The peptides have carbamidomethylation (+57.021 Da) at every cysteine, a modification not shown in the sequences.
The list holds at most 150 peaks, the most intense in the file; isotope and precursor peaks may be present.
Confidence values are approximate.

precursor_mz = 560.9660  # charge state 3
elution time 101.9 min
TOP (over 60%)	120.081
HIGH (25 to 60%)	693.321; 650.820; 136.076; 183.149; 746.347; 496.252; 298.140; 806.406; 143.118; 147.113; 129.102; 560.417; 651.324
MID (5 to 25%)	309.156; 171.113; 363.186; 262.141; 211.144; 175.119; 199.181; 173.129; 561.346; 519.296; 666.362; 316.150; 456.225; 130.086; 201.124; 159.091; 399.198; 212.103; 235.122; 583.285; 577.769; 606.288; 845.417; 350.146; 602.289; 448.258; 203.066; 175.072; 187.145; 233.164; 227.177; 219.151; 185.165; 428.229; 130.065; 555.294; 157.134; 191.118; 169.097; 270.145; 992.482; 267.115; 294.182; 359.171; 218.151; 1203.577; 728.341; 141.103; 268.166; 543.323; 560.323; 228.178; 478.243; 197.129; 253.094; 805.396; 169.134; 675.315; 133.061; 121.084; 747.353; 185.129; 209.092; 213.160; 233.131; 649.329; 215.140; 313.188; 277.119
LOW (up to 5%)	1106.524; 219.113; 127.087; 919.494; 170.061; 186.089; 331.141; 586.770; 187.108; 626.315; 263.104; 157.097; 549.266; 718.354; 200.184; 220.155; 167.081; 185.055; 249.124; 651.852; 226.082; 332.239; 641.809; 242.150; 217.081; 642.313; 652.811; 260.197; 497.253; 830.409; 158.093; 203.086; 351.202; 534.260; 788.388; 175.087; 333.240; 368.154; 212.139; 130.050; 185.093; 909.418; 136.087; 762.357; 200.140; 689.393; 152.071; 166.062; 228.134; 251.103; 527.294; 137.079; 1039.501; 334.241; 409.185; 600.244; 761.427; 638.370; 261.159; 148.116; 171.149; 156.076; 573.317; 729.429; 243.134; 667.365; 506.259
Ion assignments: y1 at 147.113 | y2 at 262.141 | y3 at 399.198 | y4 at 496.252 | y5 at 583.285 | y6 at 746.347 | y7 at 845.417 | y8 at 992.482 | y9 at 1106.524 | y10 at 1203.577 | y10++ at 602.289 | y11++ at 650.820 | b2 at 171.113 | b3 at 268.166 | b7 at 689.393 | y1-H2O at 129.102 | y1-NH3 at 130.086 | y4-H2O at 478.243 | y6-H2O at 728.341 | y11-H2O++ at 641.809 | a2 at 143.118 | precursor-NH3+++ at 555.294 | int. PPN at 309.156 | int. PHD at 350.146 | int. PNF at 359.171 | int. PPNF at 456.225 | int. PLPPN at 519.296 | int. PLPPNF at 666.362 | int. PPNFVY at 718.354 | imm. F at 120.081 | imm. Y at 136.076 | imm. F 13C at 121.084 | imm. Y 13C at 137.079 | y1 13C at 148.116 | y4 13C at 497.253 | y11-H2O++ 13C at 642.313 | y11++ 13C at 651.324 | int. PLPPNF 13C at 667.365 | y6 13C at 747.353
Likeliest peptide: VAPLPPNFVYSPHDK
Reliability: 99%
PTMs: none | Monoisotopic mass: 1679.8671 Da | Share of listed intensity explained: 43% | Cleavages seen: 13 of 14 | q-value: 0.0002 | Source protein: Protein cuti-1 (cuti-1, O02051) | Location: 6-20 | Species: Caenorhabditis elegans | Observed mass: 1679.876 Da | Order not shown by the fragments: V1-A2

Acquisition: Species listed for the study: Caenorhabditis elegans and Homo sapiens. The proteins were cleaved with trypsin. Instrument: Q Exactive HF (fragmentation by HCD).